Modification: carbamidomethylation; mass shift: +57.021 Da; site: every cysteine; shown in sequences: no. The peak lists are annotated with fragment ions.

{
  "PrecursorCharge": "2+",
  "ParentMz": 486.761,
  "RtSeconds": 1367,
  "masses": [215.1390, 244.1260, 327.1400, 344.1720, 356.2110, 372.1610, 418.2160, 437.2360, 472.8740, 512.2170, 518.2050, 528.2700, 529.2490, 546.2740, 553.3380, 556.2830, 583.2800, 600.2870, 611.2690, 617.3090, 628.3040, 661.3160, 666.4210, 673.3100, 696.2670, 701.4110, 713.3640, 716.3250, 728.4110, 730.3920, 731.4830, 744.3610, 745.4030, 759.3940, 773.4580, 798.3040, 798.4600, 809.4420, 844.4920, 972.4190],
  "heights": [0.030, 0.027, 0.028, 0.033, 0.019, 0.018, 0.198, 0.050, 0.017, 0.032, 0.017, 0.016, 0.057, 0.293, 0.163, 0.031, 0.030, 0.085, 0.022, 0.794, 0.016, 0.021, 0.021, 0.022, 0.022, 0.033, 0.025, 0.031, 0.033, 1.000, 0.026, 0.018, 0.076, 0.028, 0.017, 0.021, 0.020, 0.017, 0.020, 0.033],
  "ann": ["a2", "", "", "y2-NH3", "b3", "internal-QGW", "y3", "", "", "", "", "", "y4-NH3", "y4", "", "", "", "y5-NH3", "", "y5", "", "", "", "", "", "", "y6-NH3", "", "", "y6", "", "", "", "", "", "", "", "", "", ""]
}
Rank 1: EILAQGWR 0.99
Mods: none; Calculated mass: 971.5189 Da; Bond coverage: 4 of 7; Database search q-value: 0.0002; Protein: Plasma membrane ATPase (PDIGIT_LOCUS4221, A0A9W4U9B9); Position in protein: 497-504; Taxon: Periconia digitata; Neutral mass: 971.507 Da; Order taken from the database: E1-I2, G6-R8

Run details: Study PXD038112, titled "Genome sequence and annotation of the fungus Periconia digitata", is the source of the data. The sample under study is from Periconia digitata. Sample conditions: strain: Y3 (CNCM I-4278); material: mycelium. Digestion protease: trypsin. Analysis was carried out on timsTOF Pro.